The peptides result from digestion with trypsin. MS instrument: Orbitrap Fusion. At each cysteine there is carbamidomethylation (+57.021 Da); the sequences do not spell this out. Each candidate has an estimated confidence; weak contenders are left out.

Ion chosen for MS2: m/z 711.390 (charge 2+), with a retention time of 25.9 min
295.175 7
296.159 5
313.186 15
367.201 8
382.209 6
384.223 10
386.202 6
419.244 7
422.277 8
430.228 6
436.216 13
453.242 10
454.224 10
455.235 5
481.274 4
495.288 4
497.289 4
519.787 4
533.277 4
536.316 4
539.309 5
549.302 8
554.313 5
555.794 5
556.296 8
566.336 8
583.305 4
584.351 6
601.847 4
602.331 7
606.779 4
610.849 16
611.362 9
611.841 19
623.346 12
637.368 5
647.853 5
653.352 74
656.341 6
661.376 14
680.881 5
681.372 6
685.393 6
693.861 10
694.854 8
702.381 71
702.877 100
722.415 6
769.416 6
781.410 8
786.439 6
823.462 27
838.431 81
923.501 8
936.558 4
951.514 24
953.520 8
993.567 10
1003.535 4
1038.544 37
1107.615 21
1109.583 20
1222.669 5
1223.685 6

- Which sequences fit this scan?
    QALASIGQPHLMR (90%)

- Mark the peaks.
  y3+ at 419.244, y4+ at 556.296, y5+ at 653.352, y6+ at 781.410, y7+ at 838.431, y8+ at 951.514, y9+ at 1038.544, y10+ at 1109.583, y11+ at 1222.669, y11++ at 611.841, b3+ at 313.186, b4+ at 384.223, b8+ at 769.416, b10+ at 1003.535, b3-H2O+ at 295.175, b3-NH3+ at 296.159, b4-NH3+ at 367.201, b5-H2O+ at 453.242, b5-NH3+ at 454.224, b7-H2O+ at 623.346, parent-H2O++ at 702.381, parent-NH3++ at 702.877, internal SIGQ at 386.202

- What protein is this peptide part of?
  Glutamate 5-kinase (proB, A0ABY0LRG5, Flavobacterium anhuiense), residues 71 to 83.

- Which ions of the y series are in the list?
  y3, y4, y5, y6, y7, y8, y9, y10 and y11.

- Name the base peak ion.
  Peak at m/z 702.877, assigned parent-NH3++: the whole peptide after loss of ammonia.

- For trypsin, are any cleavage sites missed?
  Zero.